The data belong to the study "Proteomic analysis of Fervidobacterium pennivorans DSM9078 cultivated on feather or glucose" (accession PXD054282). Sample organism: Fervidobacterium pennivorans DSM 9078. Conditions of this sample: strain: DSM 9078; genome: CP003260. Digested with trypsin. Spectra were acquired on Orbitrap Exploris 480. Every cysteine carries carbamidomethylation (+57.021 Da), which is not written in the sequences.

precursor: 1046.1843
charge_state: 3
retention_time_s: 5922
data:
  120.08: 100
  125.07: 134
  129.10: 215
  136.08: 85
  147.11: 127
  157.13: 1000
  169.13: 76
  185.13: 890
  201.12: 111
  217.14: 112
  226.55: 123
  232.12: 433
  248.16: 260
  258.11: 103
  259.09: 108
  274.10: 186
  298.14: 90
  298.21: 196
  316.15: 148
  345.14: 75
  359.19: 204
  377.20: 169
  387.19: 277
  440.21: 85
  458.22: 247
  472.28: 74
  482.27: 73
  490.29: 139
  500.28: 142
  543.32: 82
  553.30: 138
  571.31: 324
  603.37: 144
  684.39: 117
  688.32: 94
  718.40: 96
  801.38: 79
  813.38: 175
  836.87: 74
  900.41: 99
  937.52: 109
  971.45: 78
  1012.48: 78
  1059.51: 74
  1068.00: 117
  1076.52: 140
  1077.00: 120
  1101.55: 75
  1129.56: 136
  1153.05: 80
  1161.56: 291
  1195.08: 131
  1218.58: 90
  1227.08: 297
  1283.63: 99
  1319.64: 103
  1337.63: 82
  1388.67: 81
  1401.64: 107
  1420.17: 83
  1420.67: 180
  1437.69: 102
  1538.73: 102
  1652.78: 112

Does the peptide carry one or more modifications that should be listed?
Yes, it bears oxidation on M21.

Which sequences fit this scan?
AILSDAIMGIQEELNTSNNEM(+15.99)KDLLETK (high)

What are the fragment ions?
  147.11 y1 +K
  248.16 y2 +T
  377.20 y3 +E
  490.29 y4 +L
  603.37 y5 +L
  718.40 y6 +D
  1437.69 y12
  1538.73 y13 +T
  1652.78 y14 +N
  1012.48 y17^2 +EEL
  1076.52 y18^2 +Q
  1161.56 y20^2 +GI
  1227.08 y21^2 +M
  1283.63 y22^2 +I
  1420.17 y25^2 +SDA
  185.13 b2 +AI
  298.21 b3 +L
  500.28 b5 +SD
  571.31 b6 +A
  684.39 b7 +I
  129.10 y1-18
  359.19 y3-18
  472.28 y4-18
  1420.67 y12-17
  1068.00 y18-17^2
  1129.56 y20-64^2
  1153.05 y20-17^2
  1195.08 y21-64^2
  1218.58 y21-17^2
  482.27 b5-18
  553.30 b6-18
  157.13 a2
  543.32 a6
  201.12 int LS
  258.11 int QE
  259.09 int EE
  274.10 int SDA
  298.14 int LSD-18
  316.15 int LSD
  387.19 int LSDA
  458.22 int ELNT

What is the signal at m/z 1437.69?
For m/z 1437.69, the assignment is y12: the last 12 residues (SNNEMKDLLETK), charge 1+.

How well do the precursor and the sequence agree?
The calculated m/z equals 1046.1845; accordingly, the error equals -0.2 ppm.